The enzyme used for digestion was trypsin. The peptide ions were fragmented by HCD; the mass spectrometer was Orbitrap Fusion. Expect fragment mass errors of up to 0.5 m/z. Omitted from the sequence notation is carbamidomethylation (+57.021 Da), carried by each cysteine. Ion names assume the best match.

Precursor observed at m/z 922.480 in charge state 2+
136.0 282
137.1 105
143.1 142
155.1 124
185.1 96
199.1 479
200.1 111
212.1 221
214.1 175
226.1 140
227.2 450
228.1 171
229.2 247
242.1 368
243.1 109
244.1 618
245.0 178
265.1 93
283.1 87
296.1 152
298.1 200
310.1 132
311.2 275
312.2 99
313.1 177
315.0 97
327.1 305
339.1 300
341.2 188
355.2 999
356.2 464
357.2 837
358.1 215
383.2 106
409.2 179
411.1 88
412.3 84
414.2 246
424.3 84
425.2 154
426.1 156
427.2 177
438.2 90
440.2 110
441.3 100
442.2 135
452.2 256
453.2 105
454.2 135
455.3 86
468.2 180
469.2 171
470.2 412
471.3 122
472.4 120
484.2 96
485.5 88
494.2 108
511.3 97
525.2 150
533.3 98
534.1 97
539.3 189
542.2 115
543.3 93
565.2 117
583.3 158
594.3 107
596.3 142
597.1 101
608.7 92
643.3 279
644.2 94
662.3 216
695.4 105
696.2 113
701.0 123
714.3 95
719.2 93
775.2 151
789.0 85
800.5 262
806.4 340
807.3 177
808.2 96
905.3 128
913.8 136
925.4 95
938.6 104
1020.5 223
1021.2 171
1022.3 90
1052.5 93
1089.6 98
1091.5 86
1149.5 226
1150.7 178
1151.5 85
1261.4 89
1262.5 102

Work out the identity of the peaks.
Imm-Y = 136.0 | y1 = 155.1 | b2-H2O = 226.1 | b2 = 244.1 | y2-H2O = 265.1 | y2 = 283.1 | b3-H2O = 339.1 | b3 = 357.2 | b3+i = 358.1 | a4 = 442.2 | b4-H2O = 452.2 | b4 = 470.2 | b4+i = 471.3 | y4 = 533.3 | b5-H2O = 565.2 | b5 = 583.3 | y5 = 662.3 | y6 = 775.2 | b10-NH3 = 1052.5 | y9 = 1089.6 | y11 = 1261.4

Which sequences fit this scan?
ENILIGDSNIIESYQK[+8.0142]
Reliability: 99%

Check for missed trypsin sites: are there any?
The peptide contains none.

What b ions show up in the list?
b2, b3, b4 and b5.

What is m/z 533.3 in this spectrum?
The identity of the m/z 533.3 peak is y4: the last 4 residues (SYQK), charge 1+.

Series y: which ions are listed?
y1, y2, y4, y5, y6, y9 and y11.